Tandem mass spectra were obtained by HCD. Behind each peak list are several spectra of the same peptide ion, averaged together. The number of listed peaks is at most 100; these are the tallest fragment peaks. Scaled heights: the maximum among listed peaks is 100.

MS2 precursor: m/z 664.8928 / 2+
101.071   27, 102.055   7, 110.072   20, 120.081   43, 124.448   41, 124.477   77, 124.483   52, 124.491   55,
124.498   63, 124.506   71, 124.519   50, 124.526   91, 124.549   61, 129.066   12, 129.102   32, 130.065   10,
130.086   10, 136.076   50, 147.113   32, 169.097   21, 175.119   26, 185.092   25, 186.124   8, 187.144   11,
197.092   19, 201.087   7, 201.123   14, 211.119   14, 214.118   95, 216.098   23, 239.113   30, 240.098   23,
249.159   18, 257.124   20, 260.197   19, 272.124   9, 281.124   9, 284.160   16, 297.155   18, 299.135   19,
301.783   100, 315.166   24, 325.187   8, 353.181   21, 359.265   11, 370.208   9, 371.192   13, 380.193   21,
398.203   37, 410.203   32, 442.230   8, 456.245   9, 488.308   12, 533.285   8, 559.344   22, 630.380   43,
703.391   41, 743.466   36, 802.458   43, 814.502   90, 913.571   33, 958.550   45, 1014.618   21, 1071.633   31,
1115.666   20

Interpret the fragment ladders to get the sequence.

Taking the precursor at m/z 664.8928 with its charge of 2+, we get a neutral mass of 1327.771 Da.

y series read C-terminus first; origin at water plus a proton (19.018):
y1 147.113: +128.095 = K
y2 260.197: +113.084 = L/I
y3 359.265: +99.068 = V
y4 488.308: +129.043 = E
y5 559.344: +71.036 = A
y6 630.380: +71.036 = A
y7 743.466: +113.086 = L/I
y8 814.502: +71.036 = A
y9 913.571: +99.069 = V
y10 1014.618: +101.047 = T
y11 1115.666: +101.048 = T
From the final y ion to the full peptide (MH+): 213.11 = a gap that fits G + R, or N + V (order open)

b ions read from the N-terminal end; the starting point is a proton (1.007):
b2 214.118: +213.111 = a gap that fits G + R, or N + V (order open)
b3 315.166: +101.048 = T

Combined: [gap 213.111]TTVALAAEVLK. These steps give only the mass of each gap. Any L could be I.

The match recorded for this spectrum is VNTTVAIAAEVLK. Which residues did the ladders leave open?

213.111: VN, 213.111 by calculation
Calculated mass 1327.771 Da; observed 1327.771 Da.

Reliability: 99%
Labelled peaks: {"y1": 147.113, "y2": 260.197, "y3": 359.265, "y4": 488.308, "y5": 559.344, "y6": 630.380, "y7": 743.466, "y8": 814.502, "y9": 913.571, "y10": 1014.618, "y11": 1115.666, "b2": 214.118, "b3": 315.166, "y1-H2O": 129.102, "y1-NH3": 130.086, "b2-NH3": 197.092, "b3-H2O": 297.155, "b4-H2O": 398.203, "a2": 186.124, "int(AAE)": 272.124, "int(AAEV)": 371.192, "imm. E": 102.055}